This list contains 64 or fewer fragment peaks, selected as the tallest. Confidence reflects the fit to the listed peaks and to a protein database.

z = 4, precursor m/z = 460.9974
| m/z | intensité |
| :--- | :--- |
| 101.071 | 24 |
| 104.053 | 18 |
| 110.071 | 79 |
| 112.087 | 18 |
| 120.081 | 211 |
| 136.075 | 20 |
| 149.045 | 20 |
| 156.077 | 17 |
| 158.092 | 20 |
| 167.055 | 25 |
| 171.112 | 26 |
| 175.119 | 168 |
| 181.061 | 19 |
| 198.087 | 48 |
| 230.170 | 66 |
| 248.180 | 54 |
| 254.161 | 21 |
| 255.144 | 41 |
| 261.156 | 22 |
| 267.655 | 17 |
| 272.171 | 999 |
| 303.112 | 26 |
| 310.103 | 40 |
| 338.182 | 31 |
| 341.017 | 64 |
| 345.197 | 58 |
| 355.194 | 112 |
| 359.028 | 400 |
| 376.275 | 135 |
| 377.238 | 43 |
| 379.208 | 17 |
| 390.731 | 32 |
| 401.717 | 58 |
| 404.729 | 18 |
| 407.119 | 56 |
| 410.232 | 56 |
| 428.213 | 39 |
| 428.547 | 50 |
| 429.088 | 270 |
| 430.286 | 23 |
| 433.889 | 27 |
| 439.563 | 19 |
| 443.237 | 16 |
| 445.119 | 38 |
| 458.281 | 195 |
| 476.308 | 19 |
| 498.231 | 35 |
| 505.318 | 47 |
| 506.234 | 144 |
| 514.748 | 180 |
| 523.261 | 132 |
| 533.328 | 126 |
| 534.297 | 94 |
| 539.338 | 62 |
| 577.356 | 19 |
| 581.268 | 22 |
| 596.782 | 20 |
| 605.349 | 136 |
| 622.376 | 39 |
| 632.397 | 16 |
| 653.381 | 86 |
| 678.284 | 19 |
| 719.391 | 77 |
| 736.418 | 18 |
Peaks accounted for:
  175.119 y1 +R
  338.182 y2 +Y
  534.297 y4 +PV
  267.655 y4(2+)
  377.238 b1 +[TMT6plex]-F
  476.308 b2 +V
  533.328 b3 +G
  632.397 b4 +V
  158.092 y1-NH3
  596.782 y10-NH3(2+)
  101.071 immonium Q
  110.071 immonium H
  112.087 immonium R-NH3
  120.081 immonium F
  136.075 immonium Y
  230.170 whole tag
Top candidate: [TMT6plex]-FVGVQSHHADPVYR
Confidence in the match: high, 98%
PTMs: a TMT 6/10/11-plex tag on the N-terminus
Elemental formula: C81[13C]4H126N23[15N]O22
Monoisotopic mass: 1839.9583 Da
Precursor mass error: +1.2 ppm
Explained intensity: 19%
From protein: Threonine synthase (thrC, A0A6P1ZHD2)
Protein's organism: Oceanidesulfovibrio marinus
Observed mass: 1839.960 Da
Stretches of unproven order: Q5-D10, P11-V12

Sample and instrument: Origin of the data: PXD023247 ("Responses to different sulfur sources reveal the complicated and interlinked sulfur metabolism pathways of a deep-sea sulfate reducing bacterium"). Organism: Oceanidesulfovibrio marinus. Sample conditions: run type: fraction series; strain: CS1; material: cells. The digestion used trypsin. These are HCD spectra acquired on Q Exactive Plus.